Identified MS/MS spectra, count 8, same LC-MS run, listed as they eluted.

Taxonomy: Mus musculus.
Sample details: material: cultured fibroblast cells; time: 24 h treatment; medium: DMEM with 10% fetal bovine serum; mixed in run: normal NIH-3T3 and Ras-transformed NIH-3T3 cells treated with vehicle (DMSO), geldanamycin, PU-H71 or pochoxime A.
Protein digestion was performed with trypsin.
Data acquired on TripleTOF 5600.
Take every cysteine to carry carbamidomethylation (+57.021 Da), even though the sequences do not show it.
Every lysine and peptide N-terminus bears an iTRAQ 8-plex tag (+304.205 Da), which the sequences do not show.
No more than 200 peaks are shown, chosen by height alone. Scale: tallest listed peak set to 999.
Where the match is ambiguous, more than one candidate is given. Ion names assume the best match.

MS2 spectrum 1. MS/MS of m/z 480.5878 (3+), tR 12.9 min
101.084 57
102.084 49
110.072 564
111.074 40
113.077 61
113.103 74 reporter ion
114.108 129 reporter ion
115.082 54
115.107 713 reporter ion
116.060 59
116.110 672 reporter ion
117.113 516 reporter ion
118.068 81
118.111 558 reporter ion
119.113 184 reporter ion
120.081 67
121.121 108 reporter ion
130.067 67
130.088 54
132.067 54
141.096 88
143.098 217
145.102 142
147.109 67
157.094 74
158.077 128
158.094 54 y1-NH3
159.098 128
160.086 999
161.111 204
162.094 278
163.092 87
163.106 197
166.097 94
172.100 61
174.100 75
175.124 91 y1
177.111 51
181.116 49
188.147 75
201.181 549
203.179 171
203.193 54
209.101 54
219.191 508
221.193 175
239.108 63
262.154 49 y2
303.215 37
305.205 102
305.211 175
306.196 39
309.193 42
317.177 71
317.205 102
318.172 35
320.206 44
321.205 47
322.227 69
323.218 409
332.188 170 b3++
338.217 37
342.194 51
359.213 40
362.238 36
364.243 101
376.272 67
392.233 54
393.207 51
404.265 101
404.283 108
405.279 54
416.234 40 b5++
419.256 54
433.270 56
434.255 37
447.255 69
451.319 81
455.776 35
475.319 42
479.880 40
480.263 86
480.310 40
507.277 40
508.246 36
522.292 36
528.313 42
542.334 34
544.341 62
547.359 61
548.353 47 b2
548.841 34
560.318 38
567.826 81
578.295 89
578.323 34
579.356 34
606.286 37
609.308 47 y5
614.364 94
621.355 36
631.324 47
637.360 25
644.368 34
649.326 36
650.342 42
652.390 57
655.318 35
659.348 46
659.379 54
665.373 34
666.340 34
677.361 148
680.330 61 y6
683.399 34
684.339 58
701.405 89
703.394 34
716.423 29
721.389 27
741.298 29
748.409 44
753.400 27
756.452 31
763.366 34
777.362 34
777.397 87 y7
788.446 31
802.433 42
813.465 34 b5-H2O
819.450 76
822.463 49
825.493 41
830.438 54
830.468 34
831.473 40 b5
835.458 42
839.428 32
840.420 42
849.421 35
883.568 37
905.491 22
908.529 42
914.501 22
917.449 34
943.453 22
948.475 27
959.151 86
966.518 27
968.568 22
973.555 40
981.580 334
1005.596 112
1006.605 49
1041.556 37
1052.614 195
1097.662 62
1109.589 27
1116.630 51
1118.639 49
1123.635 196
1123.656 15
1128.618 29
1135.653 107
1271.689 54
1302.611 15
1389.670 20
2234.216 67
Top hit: RSDPAAFESR
Probability correct: 0.90

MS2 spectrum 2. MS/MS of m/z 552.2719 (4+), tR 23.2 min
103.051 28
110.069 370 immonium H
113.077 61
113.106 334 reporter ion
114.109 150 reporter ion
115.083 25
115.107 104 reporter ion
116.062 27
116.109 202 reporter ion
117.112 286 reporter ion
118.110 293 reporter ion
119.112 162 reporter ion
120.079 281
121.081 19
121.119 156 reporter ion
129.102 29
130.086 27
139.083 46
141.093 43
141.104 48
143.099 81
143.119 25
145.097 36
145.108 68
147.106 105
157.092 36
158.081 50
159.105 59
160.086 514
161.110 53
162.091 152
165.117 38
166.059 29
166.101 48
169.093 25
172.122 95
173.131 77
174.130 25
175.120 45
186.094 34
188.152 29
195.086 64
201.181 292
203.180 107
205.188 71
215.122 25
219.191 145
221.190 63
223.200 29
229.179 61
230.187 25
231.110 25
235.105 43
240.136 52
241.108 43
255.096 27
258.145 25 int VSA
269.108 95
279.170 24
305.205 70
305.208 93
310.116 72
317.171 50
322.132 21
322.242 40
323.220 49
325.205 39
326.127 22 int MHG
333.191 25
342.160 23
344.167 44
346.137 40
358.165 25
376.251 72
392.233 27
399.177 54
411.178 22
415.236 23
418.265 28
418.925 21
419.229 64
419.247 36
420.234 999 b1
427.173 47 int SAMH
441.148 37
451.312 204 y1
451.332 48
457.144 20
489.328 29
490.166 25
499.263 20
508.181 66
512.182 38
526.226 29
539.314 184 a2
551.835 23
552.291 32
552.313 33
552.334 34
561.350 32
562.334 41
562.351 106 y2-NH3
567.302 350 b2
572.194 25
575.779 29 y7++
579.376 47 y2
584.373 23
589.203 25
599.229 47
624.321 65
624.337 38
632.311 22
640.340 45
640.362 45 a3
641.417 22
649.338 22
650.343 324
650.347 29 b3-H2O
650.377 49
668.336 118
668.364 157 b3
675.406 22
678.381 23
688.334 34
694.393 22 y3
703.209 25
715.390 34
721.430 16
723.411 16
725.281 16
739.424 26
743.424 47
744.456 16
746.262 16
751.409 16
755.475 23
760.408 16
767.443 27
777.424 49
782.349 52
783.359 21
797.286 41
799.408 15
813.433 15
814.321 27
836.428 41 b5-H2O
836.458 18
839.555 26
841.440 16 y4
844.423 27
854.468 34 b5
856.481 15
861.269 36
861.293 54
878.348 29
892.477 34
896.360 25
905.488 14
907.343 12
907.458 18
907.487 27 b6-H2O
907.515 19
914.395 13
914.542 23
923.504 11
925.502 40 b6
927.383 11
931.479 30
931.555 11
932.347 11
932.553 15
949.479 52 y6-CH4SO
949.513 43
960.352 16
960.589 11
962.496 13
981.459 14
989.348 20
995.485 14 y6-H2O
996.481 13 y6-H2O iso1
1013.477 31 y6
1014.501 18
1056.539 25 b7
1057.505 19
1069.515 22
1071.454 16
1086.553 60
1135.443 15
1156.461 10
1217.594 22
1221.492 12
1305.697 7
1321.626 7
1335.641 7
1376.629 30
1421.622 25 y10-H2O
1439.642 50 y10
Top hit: DFTVSAMHGDM(+15.99)DQK
Probability correct: 0.95

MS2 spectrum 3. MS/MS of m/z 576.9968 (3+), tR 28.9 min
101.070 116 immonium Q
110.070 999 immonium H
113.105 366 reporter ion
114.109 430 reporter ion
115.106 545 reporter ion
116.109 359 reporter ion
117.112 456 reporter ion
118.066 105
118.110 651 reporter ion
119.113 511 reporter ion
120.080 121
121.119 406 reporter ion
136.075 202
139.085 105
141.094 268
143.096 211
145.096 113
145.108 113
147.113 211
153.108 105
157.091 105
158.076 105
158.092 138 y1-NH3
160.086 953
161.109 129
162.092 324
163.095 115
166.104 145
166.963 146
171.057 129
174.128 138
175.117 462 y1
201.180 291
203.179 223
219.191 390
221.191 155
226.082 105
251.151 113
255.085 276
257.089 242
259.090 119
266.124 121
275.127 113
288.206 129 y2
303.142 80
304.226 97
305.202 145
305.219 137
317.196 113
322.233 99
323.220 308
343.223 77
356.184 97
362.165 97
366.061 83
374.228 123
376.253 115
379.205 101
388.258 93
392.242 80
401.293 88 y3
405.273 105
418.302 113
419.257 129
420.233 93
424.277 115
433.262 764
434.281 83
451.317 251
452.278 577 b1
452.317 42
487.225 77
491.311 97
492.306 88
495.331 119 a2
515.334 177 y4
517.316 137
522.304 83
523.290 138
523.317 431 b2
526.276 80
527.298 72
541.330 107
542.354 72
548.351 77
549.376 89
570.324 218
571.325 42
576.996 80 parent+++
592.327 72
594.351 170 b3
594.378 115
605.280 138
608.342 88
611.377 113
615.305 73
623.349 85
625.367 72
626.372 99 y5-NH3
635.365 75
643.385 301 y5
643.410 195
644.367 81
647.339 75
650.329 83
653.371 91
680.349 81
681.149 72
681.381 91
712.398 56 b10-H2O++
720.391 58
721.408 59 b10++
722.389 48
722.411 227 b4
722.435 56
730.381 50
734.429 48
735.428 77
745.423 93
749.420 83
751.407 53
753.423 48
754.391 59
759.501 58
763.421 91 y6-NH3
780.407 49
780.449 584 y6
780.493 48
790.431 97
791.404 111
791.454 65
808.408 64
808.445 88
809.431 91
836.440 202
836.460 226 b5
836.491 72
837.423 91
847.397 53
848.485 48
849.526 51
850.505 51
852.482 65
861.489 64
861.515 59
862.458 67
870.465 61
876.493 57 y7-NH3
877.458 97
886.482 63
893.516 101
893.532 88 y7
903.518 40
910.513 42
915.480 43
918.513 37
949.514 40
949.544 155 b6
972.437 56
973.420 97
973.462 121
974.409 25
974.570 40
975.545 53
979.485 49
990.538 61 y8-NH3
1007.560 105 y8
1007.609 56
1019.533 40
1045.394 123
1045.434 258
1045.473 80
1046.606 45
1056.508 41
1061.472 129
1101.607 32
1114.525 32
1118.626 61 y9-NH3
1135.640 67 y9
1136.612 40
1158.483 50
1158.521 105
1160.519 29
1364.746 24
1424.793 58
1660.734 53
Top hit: FAAQNLHQNLIR
Probability correct: 0.99

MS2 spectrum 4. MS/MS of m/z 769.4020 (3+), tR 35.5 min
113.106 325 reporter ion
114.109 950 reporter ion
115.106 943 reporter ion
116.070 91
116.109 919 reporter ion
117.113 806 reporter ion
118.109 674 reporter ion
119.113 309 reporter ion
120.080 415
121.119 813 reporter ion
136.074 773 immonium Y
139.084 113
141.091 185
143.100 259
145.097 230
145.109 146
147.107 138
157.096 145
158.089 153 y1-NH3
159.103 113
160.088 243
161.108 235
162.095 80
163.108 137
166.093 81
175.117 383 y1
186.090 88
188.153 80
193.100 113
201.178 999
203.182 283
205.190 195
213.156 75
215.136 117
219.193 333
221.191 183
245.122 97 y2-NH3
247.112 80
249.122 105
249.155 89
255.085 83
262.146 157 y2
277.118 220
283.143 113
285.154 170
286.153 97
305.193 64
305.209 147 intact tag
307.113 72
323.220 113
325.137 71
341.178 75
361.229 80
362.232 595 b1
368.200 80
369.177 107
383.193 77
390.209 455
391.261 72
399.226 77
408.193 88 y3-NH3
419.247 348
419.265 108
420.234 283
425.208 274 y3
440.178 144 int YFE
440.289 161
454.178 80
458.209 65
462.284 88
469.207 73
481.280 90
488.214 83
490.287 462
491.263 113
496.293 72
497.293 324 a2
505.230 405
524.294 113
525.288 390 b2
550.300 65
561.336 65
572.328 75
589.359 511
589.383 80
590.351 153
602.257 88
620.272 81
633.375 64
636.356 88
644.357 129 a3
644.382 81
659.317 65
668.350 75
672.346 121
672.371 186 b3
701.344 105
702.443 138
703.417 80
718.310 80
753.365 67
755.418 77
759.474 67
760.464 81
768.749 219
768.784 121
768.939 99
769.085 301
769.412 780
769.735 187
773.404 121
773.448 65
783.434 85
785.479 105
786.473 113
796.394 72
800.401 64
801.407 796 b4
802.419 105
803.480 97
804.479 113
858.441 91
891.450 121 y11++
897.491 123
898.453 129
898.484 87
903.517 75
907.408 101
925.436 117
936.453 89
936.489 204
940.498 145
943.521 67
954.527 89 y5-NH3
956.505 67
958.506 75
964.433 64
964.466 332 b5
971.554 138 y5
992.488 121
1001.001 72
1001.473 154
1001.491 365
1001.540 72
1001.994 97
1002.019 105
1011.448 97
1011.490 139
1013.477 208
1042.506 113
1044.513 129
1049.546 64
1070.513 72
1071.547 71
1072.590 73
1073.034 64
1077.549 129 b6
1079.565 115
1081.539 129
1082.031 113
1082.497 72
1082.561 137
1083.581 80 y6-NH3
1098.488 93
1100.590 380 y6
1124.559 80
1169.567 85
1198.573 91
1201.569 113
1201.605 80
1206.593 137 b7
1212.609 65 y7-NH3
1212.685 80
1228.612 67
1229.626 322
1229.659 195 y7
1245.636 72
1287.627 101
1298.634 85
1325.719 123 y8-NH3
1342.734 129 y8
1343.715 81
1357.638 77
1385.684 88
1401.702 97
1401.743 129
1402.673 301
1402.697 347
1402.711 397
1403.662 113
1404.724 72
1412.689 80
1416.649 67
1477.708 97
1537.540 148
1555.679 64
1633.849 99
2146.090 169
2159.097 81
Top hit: GYFEYIEENKYSR
Probability correct: 0.99

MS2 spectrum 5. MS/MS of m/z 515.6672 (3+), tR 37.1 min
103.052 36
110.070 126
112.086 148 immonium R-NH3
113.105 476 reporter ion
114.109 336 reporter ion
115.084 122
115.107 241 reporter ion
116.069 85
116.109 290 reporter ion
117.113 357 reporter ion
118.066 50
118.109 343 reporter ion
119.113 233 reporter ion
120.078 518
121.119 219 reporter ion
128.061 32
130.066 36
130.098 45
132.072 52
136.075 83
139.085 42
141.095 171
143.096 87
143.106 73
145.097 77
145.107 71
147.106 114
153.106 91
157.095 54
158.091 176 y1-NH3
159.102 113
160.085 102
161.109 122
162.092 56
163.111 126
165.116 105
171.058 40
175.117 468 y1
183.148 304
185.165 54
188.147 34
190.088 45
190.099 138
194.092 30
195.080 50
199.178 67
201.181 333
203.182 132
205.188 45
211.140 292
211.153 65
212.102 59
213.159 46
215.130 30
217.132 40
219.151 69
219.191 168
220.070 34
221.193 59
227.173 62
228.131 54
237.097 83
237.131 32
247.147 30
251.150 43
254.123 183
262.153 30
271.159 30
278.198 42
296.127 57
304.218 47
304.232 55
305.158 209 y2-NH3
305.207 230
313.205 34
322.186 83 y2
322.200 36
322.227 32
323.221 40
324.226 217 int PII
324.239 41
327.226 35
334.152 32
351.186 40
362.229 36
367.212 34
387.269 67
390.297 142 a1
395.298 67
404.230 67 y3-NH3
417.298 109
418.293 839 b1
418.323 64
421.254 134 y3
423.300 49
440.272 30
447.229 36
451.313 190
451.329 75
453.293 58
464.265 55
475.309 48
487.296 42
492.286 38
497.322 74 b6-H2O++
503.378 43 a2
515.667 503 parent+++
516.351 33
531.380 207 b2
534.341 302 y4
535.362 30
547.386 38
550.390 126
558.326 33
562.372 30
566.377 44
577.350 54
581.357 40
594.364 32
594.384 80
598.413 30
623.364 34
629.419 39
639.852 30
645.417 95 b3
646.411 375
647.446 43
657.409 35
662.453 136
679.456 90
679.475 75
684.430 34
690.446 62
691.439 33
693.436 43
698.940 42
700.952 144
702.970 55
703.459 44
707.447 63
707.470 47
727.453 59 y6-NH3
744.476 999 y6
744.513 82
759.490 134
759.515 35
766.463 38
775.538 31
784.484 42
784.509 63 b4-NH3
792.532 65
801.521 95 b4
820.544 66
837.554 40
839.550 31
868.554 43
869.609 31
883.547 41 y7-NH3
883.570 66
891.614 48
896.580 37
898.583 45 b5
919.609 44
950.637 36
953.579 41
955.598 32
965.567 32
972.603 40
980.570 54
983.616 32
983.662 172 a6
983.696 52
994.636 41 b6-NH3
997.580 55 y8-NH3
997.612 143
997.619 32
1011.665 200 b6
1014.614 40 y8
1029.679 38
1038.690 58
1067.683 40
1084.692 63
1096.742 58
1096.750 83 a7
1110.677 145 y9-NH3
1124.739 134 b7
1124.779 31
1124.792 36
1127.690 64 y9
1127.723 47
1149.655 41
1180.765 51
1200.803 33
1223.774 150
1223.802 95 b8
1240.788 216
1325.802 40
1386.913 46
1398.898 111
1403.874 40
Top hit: LINRPIIVFR
Probability correct: 0.99

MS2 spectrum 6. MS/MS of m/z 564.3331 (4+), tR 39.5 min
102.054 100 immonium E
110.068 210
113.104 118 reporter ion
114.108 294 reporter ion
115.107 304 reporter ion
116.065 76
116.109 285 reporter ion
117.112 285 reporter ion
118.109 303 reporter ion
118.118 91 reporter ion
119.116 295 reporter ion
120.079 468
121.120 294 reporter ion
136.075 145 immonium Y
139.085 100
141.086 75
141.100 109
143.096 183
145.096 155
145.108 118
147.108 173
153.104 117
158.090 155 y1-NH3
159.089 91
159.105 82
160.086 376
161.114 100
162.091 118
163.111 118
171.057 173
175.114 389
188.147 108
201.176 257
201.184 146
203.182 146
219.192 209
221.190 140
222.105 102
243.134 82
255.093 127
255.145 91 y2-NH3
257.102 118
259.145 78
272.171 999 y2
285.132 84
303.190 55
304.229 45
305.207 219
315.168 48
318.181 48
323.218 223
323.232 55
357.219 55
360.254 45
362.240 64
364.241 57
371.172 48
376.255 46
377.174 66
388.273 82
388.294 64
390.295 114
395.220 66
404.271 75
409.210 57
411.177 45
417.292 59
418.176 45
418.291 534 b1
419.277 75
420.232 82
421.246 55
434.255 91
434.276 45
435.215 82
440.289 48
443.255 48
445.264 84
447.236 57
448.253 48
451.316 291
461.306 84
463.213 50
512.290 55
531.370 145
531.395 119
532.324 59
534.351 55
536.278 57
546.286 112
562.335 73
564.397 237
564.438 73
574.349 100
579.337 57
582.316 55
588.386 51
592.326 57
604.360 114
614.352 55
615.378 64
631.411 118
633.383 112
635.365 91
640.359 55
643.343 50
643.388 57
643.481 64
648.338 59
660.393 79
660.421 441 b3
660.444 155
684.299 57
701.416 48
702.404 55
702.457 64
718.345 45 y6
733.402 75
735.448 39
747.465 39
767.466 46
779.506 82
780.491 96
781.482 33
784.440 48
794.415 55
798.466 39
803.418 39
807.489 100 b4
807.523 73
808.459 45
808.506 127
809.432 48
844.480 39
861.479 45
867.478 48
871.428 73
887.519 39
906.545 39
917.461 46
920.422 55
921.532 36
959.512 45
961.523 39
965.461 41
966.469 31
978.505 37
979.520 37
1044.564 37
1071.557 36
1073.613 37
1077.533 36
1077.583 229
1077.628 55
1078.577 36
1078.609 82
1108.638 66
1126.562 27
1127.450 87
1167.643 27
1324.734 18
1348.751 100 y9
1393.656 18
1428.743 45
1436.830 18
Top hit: IIEFVPTKAPYDPR
Probability correct: 0.90

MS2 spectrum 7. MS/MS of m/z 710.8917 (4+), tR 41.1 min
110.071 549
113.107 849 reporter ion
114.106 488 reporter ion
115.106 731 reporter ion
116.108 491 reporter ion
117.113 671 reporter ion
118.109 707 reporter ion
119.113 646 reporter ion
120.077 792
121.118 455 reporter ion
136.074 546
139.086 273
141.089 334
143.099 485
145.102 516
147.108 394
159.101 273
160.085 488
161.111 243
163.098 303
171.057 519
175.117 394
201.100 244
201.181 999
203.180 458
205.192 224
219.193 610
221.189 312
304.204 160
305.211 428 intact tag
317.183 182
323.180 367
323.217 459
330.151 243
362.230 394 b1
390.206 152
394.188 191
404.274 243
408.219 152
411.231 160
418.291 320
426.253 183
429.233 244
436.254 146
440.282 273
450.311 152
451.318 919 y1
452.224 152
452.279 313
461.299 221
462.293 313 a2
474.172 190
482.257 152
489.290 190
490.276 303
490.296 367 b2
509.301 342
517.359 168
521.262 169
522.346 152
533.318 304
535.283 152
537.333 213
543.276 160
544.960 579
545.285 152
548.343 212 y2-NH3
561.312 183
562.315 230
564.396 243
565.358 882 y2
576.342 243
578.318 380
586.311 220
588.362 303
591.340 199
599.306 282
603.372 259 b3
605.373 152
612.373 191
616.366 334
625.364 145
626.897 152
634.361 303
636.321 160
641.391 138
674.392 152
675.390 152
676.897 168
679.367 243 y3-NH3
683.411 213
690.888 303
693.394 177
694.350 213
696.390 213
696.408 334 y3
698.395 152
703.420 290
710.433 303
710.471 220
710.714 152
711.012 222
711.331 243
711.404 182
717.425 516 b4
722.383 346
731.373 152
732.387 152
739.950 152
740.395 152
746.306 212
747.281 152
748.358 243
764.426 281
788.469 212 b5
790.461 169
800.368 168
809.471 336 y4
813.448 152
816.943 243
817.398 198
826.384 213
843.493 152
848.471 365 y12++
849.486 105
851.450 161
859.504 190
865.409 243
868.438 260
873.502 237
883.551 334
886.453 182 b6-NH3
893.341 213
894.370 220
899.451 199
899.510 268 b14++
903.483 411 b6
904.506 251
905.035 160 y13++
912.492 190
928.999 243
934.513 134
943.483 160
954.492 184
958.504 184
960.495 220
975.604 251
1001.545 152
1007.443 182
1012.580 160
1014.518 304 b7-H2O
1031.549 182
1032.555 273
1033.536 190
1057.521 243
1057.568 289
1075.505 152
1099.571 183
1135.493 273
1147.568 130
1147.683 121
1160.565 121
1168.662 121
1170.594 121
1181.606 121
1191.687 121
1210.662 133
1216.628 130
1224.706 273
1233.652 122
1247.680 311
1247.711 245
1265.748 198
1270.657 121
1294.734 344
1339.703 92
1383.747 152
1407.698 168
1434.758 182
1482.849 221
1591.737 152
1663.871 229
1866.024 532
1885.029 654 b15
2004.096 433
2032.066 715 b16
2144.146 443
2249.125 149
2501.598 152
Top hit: GQLNADEISLRPAQSFLMNK
Probability correct: 0.99

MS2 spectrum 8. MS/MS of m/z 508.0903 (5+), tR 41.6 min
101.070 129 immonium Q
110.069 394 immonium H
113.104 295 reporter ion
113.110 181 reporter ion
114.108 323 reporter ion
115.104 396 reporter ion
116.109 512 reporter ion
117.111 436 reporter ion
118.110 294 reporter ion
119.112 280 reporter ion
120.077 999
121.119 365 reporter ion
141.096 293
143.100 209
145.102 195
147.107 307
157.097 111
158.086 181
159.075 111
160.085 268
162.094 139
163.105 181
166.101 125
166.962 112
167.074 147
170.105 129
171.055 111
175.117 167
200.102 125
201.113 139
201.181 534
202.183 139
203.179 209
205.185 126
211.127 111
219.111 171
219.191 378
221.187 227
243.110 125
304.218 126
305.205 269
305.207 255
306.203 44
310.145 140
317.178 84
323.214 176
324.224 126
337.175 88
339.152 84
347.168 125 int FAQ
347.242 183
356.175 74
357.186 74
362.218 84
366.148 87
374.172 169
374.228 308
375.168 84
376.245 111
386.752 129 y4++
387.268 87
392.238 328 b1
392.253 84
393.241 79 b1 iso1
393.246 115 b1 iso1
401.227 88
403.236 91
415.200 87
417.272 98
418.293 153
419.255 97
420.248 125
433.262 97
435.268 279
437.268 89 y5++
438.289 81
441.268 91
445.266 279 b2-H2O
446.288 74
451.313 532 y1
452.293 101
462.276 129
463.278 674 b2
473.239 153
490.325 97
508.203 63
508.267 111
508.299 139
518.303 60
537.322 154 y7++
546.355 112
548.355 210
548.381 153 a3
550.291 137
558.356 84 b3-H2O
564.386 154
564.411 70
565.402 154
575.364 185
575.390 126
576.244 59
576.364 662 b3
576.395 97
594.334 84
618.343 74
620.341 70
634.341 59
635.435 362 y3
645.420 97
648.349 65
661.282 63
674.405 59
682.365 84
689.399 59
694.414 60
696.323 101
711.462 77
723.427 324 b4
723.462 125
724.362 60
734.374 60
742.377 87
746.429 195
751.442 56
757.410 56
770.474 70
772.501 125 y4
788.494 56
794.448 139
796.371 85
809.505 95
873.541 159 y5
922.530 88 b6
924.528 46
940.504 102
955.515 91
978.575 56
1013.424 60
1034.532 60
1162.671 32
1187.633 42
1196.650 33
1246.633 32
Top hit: SALFAQINQGESITHALK
Probability correct: 0.99